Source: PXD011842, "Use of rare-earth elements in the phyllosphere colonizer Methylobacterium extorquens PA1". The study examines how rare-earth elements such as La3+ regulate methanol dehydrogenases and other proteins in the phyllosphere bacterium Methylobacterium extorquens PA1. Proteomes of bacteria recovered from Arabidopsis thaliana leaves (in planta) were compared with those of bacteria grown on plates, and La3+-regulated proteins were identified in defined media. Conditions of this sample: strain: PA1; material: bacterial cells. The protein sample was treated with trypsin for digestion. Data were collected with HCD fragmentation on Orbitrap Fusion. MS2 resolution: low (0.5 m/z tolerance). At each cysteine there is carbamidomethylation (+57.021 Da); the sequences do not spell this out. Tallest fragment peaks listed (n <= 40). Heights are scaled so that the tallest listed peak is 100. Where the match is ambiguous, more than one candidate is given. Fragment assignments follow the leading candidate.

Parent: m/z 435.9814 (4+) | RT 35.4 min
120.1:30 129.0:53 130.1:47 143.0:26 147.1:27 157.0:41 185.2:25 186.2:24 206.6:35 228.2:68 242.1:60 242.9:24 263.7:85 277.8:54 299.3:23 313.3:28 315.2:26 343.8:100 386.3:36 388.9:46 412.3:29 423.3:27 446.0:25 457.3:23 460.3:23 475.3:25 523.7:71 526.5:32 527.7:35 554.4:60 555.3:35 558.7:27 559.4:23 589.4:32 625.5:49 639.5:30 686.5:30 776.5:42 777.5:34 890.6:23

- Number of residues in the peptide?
  Its length is 17 residues.

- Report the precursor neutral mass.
  1739.896 Da, the result of (m/z minus 1.00728) times 4.

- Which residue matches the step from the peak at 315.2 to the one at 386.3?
  The difference is 71.1, which corresponds to alanine (A), residue mass 71.0.

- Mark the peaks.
  m/z 423.3: y3 +FEK
m/z 639.5: y5 +TD
m/z 776.5: y6 +H
m/z 388.9: y6^2+
m/z 523.7: y9^2+ +GVI
m/z 558.7: y10^2+ +A
m/z 315.2: b3 +GTR
m/z 386.3: b4 +A
m/z 554.4: b6 +PA
m/z 277.8: b6^2+
m/z 625.5: b7 +A
m/z 313.3: b7^2+
m/z 120.1: imm(F)

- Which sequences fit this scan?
  GTRAPAAAGVIHTDFEK (confidence 0.99)